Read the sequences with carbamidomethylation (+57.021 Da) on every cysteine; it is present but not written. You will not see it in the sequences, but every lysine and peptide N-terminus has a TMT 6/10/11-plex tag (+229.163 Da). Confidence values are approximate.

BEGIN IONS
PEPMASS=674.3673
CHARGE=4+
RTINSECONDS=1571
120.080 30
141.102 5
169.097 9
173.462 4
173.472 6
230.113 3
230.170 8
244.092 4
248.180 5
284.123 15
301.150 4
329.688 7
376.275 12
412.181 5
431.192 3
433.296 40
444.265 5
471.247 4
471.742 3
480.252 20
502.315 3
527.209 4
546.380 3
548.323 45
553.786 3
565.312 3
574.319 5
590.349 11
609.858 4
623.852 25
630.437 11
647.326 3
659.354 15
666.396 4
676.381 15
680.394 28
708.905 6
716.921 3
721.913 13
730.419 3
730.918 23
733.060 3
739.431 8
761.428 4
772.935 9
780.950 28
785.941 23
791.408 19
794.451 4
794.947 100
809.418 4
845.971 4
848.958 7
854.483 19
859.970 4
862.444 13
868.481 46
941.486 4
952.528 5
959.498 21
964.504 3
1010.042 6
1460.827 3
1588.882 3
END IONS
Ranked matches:
  VDTTRPFTVITQFPADQN[Deamidated]GK [99%]
Chemical formula: C115[13C]8H194N28[15N]2O37 | Monoisotopic mass: 2693.4430 Da | Error: -1.1 ppm | Intensity explained: 78% | Bond coverage: 13 of 19 | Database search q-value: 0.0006 | From protein: Glucanase (CTHT_0045780, G0S9G3) | Location: 274-293 | Organism: Chaetomium thermophilum | Neutral mass: 2693.440 Da | Order taken from the database: V1-D2, T3-T8
Identified fragments: Imm-F 120.080 | PA-CO internal 141.102 | PA internal 169.097 | TQ internal 230.113 | intact tag 230.170 | DQ internal 244.092 | PAD internal 284.123 | y1 376.275 | PADQ internal 412.181 | FPAD internal 431.192 | y2 433.296 | b2 444.265 | y7-H2O^2 471.247 | y7-NH3^2 471.742 | y7^2 480.252 | PADQN[Deamidated] internal 527.209 | y3 548.323 | y8^2 553.786 | b8-H2O^2 565.312 | b8^2 574.319 | b9^2 623.852 | y4-NH3 659.354 | y4 676.381 | b10^2 680.394 | b11-H2O^2 721.913 | b11^2 730.918 | b12-H2O^2 785.941 | y5 791.408 | b12^2 794.947 | b13-NH3^2 859.970 | y6 862.444 | b13^2 868.481 | y7-H2O 941.486 | b15^2 952.528 | y7 959.498 | b16^2 1010.042 | b11 1460.827 | b12 1588.882

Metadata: Derived from Thermochaetoides thermophila. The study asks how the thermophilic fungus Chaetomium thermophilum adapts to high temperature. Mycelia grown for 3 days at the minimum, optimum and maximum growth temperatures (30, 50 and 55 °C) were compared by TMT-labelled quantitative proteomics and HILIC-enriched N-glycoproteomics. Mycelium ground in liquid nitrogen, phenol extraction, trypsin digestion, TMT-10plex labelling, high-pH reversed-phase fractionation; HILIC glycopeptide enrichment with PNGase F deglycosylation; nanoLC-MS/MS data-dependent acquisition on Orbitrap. Experimental condition: strain: CGMCC 3.17990; material: mycelium; medium: CCM medium; time: 3 days growth; temperature: 30, 50 and 55 °C mixed in one TMT set; fraction: 8. Digested with trypsin. Setup: Q Exactive Plus, HCD.